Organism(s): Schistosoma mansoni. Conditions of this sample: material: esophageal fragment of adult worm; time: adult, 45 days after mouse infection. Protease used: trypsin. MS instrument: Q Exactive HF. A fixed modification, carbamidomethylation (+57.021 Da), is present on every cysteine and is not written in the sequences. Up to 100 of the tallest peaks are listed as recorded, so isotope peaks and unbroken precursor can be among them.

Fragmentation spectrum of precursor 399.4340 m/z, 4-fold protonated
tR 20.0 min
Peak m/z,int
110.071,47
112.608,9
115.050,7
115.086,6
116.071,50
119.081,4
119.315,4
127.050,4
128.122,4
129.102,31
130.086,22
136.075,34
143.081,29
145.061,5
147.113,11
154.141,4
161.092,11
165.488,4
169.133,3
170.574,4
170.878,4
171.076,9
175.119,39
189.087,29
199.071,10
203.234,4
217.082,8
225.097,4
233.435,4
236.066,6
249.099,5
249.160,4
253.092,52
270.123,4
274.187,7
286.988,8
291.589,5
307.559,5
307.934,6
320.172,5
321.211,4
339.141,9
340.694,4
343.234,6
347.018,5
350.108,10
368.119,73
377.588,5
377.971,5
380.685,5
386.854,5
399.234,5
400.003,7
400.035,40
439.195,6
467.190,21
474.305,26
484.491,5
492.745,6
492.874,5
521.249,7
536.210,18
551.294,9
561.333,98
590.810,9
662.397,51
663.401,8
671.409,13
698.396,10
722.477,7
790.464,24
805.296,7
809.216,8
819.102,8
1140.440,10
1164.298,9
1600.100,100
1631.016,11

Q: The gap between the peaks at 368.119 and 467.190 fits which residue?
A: Measured gap 99.071 versus residue mass 99.068: a match to valine (V).

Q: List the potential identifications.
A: DHDVSGGGGDHSTVVR
Conf.: high

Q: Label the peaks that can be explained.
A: 561.333 = y5 | 368.119 = b3 | 253.092 = b2 | 110.071 = imm H | 175.119 = y1 | 474.305 = y4 | 467.190 = b4 | 536.210 = b5-H2O | 698.396 = y6 | 350.108 = b3-H2O | 274.187 = y2 | 492.745 = y10(2+) | 439.195 = a4 | 127.050 = b2(2+) | 340.694 = y6-H2O(2+) | 225.097 = a2

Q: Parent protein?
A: Acetyl-CoA acetyltransferase, cytosolic (A0A5K4F2Y1), residues 404 to 419.

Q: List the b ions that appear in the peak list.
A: b2, b3 and b4.

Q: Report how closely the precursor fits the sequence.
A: Computed m/z 399.4356, giving -3.9 ppm error.

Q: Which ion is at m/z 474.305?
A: For m/z 474.305, the assignment is y4: the last 4 residues (TVVR), charge 1+.